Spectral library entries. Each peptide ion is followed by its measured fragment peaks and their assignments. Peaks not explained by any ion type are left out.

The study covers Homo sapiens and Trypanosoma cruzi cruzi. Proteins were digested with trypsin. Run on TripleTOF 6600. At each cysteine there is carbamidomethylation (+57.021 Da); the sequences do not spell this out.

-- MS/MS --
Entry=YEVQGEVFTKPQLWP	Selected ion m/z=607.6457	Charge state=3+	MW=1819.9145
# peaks
102.055:0.04(E immonium) 116.070:1.00(y1) 120.080:0.11(F immonium) 136.075:0.23(Y immonium) 159.092:0.87(W immonium)
226.119:0.11(internal PQ) 228.136:0.07(internal VQ) 265.120:0.25(a2) 293.114:0.41(b2) 302.152:0.08(y2)
315.132:0.07(internal QGE) 357.179:0.06(internal EVQ) 392.181:0.13(b3) 467.301:0.09(internal KPQL) 520.245:0.04(b4)
525.283:0.06(y4-H2O) 689.274:0.04(b6-NH3) 706.316:0.16(b6) 777.377:0.04(a7) 805.388:0.11(b7)
952.432:0.05(b8)
Conf.: 0.99

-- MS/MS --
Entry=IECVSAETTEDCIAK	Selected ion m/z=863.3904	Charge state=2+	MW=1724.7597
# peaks
218.151:0.08(y2) 232.114:0.19(internal CV-CO) 243.134:0.18(b2) 260.105:0.10(internal CV) 329.130:0.03(internal CVS-H2O)
347.139:0.06(internal CVS) 375.163:0.03(a3) 389.148:0.05(internal ECV) 403.164:0.53(b3) 491.264:0.20(y4)
502.240:0.10(b4) 571.250:0.04(b5-H2O) 606.288:0.17(y5) 660.295:0.04(b6) 735.324:0.10(y6)
836.376:0.18(y7) 937.433:0.43(y8) 1066.473:0.52(y9) 1137.517:0.33(y10) 1206.516:0.10(y11-H2O)
1224.541:1.00(y11) 1323.617:0.27(y12) 1483.656:0.17(y13)
Conf.: 0.99

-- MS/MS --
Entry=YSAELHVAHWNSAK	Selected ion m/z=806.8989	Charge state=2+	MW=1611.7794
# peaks
304.128:0.02(b3-H2O) 305.176:0.03(y3) 419.229:0.02(y4) 451.188:0.07(b4) 564.258:0.04(b5)
581.807:0.03(y10++) 605.310:0.06(y5) 701.325:0.08(b6) 725.354:0.06(y13++) 742.357:0.06(y6)
800.401:0.09(b7) 813.404:0.15(y7) 871.422:0.03(b8) 912.469:0.12(y8) 1008.478:0.03(b9)
1049.532:0.19(y9) 1162.627:0.05(y10) 1194.566:0.03(b10) 1291.610:0.01(b11-NH3) 1308.618:0.04(b11)
1345.692:0.01(y12-NH3) 1362.698:0.02(y12) 1377.614:0.02(b12-H2O) 1612.790:1.00(precursor)
Conf.: 0.99